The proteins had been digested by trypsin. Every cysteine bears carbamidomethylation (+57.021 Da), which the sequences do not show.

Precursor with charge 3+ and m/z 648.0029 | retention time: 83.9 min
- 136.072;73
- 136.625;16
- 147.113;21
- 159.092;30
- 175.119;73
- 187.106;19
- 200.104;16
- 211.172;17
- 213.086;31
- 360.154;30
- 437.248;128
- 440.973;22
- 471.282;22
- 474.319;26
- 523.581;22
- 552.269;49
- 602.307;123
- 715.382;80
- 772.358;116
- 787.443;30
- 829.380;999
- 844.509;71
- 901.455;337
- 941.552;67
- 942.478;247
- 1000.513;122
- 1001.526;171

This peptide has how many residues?
The peptide is 17 residues long.

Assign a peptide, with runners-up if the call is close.
FHGIFIADVLGGYDVYR, 0.99

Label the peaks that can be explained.
imm(Y) at 136.072; y1+ at 175.119; y3+ at 437.248; y4+ at 552.269; b5+ at 602.307; b6+ at 715.382; y6+ at 772.358; y7+ at 829.380; b8+ at 901.455; y8+ at 942.478; b9+ at 1000.513